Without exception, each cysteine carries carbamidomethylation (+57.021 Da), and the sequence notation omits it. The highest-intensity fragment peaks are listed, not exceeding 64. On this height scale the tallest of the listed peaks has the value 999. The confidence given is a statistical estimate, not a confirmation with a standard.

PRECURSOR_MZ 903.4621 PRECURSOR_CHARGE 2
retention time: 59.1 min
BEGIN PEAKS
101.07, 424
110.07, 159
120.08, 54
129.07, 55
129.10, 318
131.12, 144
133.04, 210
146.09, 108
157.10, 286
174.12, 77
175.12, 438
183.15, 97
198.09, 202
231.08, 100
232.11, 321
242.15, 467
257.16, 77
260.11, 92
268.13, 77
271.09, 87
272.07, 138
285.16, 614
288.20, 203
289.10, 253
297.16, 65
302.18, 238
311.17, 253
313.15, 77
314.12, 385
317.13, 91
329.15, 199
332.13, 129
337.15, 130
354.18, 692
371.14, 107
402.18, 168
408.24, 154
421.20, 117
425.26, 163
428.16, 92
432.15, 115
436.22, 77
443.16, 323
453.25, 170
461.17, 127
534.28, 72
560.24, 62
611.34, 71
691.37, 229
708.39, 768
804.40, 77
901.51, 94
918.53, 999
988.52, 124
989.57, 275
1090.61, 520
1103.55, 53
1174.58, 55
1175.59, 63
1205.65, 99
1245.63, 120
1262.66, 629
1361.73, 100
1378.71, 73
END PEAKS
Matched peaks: 175.12 is y1 | 288.20 is y2 | 425.26 is y3 | 611.34 is y4 | 708.39 is y5 | 918.53 is y7 | 989.57 is y8 | 1090.61 is y9 | 1205.65 is y10 | 1262.66 is y11 | 1361.73 is y12 | 157.10 is b1 | 285.16 is b2 | 408.24 is y3-NH3 | 691.37 is y5-NH3 | 901.51 is y7-NH3 | 1245.63 is y11-NH3 | 268.13 is b2-NH3 | 428.16 is b3-NH3 | 129.10 is a1 | 257.16 is a2 | 232.11 is internal CV-CO | 260.11 is internal CV | 289.10 is internal QC | 317.13 is internal CVG | 421.20 is internal PWH | 432.15 is internal CVGD | 534.28 is internal LPWH | 101.07 is Imm-Q | 110.07 is Imm-H | 133.04 is Imm-C(cam)
Top hit: (+43.01)-LQCVGDTAPLPWHIR - confident, 99%
PTMs: carbamylation on the N-terminus; Share of listed intensity explained: 61%; Backbone bonds with an ion: 13 of 14; Taxon: Homo sapiens

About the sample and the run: The analysed material came from Homo sapiens. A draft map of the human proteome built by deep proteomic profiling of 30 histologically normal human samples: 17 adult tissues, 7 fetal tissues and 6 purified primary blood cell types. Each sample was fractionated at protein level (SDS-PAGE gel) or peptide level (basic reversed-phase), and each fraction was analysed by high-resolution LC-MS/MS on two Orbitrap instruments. Sample details: clinical group: histologically normal; time: adult; material: monocytes; extract: basic reversed-phase peptide fractionation; method: basic reversed-phase fractionation, LTQ Orbitrap Velos; fraction: 14. Cleaved with trypsin. For these spectra the fragmentation method was HCD.